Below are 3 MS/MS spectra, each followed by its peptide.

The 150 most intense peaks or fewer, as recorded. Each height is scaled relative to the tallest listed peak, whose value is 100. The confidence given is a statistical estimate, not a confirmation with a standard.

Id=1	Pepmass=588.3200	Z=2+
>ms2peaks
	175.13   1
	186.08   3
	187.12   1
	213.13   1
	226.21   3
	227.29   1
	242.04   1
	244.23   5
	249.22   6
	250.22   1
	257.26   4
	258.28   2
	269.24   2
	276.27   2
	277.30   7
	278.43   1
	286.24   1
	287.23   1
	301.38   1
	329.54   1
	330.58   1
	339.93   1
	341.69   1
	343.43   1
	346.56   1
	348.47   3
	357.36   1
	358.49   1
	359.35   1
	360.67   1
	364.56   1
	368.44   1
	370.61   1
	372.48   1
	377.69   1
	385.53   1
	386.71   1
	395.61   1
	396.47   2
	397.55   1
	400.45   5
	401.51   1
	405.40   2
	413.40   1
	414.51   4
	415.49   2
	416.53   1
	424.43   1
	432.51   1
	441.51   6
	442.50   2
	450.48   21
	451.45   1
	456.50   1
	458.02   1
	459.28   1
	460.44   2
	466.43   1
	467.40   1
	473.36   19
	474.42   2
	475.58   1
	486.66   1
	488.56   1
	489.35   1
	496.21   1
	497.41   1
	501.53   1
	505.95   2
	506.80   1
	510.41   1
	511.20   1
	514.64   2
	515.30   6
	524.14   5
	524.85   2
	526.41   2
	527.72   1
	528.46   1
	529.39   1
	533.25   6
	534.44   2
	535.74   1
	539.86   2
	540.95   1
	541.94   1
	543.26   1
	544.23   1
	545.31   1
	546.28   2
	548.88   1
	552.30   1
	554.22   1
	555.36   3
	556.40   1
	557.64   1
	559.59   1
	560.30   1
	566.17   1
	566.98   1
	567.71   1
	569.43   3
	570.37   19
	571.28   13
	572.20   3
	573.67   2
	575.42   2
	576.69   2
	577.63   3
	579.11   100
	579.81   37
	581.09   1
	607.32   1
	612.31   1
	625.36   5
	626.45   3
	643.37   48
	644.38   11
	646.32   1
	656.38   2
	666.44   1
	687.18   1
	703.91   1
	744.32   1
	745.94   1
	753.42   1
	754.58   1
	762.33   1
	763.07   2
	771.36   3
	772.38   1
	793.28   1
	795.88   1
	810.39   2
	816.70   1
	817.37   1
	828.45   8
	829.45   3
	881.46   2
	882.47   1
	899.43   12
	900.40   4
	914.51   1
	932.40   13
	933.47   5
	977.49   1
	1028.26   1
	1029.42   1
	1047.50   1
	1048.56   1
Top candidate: FEAGKPSSKPK
ID confidence: fairly confident, 90%
Other contenders: none found
Modifications: none | Molecular formula: C53H86N14O16 | Precursor mass error: -7.8 ppm | Intensity explained: 50% | Stretches of unproven order: F1-E2, P6-K9, P10-K11
Assigned peaks:
y2-H2O: 226.21
y2: 244.23
a2: 249.22
y9 2+: 450.48
b5: 533.25
b5 13C: 534.44
parent-H2O 2+: 579.11
y6-H2O: 625.36
y6: 643.37
y6 13C: 644.38
y7: 771.36
y7 13C: 772.38
y8-H2O: 810.39
y8: 828.45
y8 13C: 829.45
y9-H2O: 881.46
y9-H2O 13C: 882.47
y9: 899.43
y9 13C: 900.40
b9: 932.40
b9 13C: 933.47

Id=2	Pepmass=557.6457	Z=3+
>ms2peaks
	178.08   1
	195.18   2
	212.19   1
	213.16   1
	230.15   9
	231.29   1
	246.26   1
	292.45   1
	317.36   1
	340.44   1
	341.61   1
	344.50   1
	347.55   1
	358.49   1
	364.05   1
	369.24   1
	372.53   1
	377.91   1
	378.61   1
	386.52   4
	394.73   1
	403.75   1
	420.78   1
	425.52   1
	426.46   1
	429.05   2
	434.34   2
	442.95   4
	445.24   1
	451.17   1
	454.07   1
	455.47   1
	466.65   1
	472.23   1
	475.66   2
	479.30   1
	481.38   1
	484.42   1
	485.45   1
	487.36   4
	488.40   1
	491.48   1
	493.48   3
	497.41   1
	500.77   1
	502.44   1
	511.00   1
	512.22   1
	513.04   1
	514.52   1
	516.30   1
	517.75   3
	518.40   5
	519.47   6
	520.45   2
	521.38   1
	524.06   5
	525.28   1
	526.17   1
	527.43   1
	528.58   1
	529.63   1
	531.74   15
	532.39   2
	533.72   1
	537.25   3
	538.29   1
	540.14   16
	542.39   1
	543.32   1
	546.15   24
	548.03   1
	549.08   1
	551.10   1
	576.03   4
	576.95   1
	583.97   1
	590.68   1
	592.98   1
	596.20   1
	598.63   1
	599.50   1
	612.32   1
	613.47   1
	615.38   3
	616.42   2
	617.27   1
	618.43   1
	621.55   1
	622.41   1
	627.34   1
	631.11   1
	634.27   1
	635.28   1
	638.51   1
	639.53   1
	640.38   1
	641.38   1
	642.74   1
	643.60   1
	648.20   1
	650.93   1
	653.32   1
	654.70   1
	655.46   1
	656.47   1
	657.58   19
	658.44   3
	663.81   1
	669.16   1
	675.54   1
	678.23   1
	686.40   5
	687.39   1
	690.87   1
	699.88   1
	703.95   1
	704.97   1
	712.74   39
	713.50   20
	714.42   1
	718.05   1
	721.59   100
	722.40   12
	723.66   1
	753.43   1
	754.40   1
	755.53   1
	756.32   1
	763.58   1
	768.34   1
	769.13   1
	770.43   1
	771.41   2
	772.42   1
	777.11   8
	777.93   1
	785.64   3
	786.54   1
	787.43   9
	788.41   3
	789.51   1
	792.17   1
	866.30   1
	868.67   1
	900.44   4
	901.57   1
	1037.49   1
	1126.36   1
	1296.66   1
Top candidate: TQQYLHITAQGLAVK
ID confidence: confident, 99%
Other contenders: none found
Modifications: none | Molecular formula: C75H123N21O22 | Precursor mass error: +0.1 ppm | Intensity explained: 44% | Stretches of unproven order: G11-K15
Assigned peaks:
b2: 230.15
b7 2+: 442.95
y5: 487.36
y5 13C: 488.40
b8 2+: 493.48
y10 2+: 519.47
y14 3+: 524.06
y11 2+: 576.03
y6: 615.38
y12 2+: 657.58
y7: 686.40
y7 13C: 687.39
y13 2+: 721.59
b6: 771.41
b6 13C: 772.42
y14 2+: 785.64
y8: 787.43
y8 13C: 788.41
y9: 900.44
y9 13C: 901.57

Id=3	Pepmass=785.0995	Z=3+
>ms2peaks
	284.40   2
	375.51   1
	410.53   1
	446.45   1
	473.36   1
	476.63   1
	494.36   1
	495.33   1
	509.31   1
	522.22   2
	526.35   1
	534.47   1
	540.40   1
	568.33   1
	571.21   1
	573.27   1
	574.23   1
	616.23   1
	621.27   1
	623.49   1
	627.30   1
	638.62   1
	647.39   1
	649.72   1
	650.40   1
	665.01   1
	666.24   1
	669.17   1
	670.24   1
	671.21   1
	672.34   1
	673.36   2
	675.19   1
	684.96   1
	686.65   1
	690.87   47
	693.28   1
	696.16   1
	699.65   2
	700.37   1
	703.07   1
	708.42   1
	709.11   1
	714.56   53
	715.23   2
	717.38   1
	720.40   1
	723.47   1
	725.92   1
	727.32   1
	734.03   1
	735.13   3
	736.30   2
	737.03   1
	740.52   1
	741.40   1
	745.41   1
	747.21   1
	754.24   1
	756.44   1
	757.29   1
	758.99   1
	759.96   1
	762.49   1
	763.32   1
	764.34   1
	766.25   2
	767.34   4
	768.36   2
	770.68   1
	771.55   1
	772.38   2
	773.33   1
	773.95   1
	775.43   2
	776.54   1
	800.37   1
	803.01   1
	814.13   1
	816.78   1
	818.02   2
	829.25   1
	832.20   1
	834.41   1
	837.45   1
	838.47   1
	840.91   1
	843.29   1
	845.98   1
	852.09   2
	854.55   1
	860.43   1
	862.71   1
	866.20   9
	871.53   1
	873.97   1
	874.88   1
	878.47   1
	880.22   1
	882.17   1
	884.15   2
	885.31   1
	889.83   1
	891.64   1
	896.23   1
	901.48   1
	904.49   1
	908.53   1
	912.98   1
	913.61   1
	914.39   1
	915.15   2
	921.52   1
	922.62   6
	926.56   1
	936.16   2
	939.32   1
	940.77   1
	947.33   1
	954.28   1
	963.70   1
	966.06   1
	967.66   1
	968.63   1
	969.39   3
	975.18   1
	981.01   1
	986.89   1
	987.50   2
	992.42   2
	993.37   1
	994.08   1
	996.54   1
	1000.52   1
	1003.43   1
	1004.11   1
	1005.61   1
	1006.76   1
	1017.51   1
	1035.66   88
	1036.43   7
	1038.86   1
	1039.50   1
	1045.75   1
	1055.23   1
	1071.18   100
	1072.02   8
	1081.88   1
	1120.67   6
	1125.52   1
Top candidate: IVAPELYVAVGISGAIQHLAGM[+15.9949]K
ID confidence: fairly confident, 90%
Other contenders: none found
Modifications: oxidation on M22 | Molecular formula: C107H177N27O30S | Precursor mass error: -4.6 ppm | Intensity explained: 66% | Stretches of unproven order: P4-E5, Y7-V8, A9-K23
Assigned peaks:
y20 3+: 690.87
y21 3+: 714.56
y15 2+: 735.13
y17 2+: 866.20
y18 2+: 922.62
y20 2+: 1035.66
y21 2+: 1071.18
y22 2+: 1120.67

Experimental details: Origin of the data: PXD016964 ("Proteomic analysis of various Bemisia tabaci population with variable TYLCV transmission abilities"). This one is from Bemisia tabaci. Conditions of this sample: material: whole adult insects; medium: cotton seedlings. Protease: trypsin. Data acquired on LTQ Orbitrap Velos. Low-resolution MS/MS; allow 0.5 m/z on fragment masses.